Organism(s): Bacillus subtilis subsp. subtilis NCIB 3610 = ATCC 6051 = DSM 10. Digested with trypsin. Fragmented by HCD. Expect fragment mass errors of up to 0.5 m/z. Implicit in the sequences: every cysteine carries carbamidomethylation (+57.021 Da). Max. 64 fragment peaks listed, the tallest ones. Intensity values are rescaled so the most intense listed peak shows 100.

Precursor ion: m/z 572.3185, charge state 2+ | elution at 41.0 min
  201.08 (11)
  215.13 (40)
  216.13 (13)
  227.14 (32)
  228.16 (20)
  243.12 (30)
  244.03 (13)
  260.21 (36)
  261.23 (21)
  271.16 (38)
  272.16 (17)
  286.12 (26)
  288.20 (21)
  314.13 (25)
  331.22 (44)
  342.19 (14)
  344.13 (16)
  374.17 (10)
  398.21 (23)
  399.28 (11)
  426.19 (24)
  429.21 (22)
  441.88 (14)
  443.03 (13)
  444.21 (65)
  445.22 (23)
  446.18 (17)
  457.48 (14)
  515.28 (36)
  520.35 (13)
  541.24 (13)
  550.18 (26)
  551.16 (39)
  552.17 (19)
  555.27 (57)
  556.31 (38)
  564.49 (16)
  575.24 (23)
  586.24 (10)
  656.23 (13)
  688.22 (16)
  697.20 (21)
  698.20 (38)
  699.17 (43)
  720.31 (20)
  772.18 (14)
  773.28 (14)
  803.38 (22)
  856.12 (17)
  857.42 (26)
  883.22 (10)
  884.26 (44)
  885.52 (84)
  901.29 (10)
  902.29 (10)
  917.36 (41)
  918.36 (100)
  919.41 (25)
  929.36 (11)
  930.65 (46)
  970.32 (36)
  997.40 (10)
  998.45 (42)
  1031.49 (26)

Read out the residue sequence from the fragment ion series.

Since the precursor at m/z 572.3185 has charge 2+, its neutral mass is 1142.622 Da.

y series, C-terminal end first, starting from the mass of water plus a proton (19.018):
y2 260.21: +241.19 = a mass that would fit K/Q + L/I
y3 374.17: +113.96 = N
y ion 917.36: +543.19 = a gap, not read here
How far from the last y ion to MH+? 226.27 = a mass that would fit E + P, or L/I + L/I

Series: b; read from: N-terminus; start: a proton (1.007):
b2 227.14: +226.13 = a mass that would fit E + P, or L/I + L/I
b3 342.19: +115.05 = D
b ion 699.17: +356.98 = a gap, not read here
b ion 884.26: +185.09 = a mass that would fit A + N, or G + K/Q
b ion 997.40: +113.14 = L/I
MH+ minus water minus the last b ion: 128.22 = K/Q

Between the cleavages of b 699.17 and y 374.17, by the precursor mass: 71.30 = A

So far the sequence reads [gap 226.13]D[gap 356.98]ANL(K/Q), with masses in place of the unread parts. Any L could be I.

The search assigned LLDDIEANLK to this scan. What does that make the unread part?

LL weighs 226.168, for the gap of 226.13.
DIE weighs 357.154, for the gap of 356.98.
Calculated mass 1142.618 Da; observed 1142.622 Da.

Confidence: high, 99%
Annotated peaks: y2 at 260.21; y3 at 374.17; y6²⁺ at 344.13; y8 at 917.36; b2 at 227.14; b3 at 342.19; b6 at 699.17; b8 at 884.26; b9 at 997.40; y2-NH3 at 243.12; a3 at 314.13; a4 at 429.21